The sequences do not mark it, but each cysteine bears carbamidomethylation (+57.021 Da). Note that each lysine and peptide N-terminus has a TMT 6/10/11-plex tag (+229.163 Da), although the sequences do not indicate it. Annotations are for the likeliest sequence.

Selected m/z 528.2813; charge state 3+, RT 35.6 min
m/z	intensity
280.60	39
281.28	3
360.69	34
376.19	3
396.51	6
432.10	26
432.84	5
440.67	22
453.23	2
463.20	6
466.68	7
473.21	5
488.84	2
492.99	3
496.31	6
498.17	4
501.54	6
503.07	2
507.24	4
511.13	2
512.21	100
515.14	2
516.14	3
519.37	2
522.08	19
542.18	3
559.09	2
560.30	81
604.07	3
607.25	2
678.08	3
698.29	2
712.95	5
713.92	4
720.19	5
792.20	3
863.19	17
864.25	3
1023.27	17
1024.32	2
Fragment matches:
376.19,y1 +K
463.20,y2 +S
560.30,y3 +P
280.60,y3²⁺
720.19,y4 +C
360.69,y4²⁺
453.23,y7²⁺ +GGA
607.25,b3 +DYV
678.08,b4 +A
792.20,b6 +GG
863.19,b7 +A
432.10,b7²⁺
1023.27,b8 +C
512.21,b8²⁺
604.07,b10²⁺ +PS
542.18,y3-H2O
503.07,b8-H2O²⁺
522.08,parent-H2O³⁺
864.25,b7 13C
1024.32,b8 13C
Putative IDs:
1. DYVAGGACPSK [99%]
Calculated monoisotopic mass: 1581.8227 Da
Explained intensity: 80%
Bonds covered: 7 of 10
Source protein: Retinol dehydrogenase 13 (Rdh13, Q8CEE7)
Neutral mass: 1581.822 Da

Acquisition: The sample under study is from Mus musculus. Digested with trypsin. How were the ions fragmented? By CID. Fragment m/z values are accurate only to about 0.5.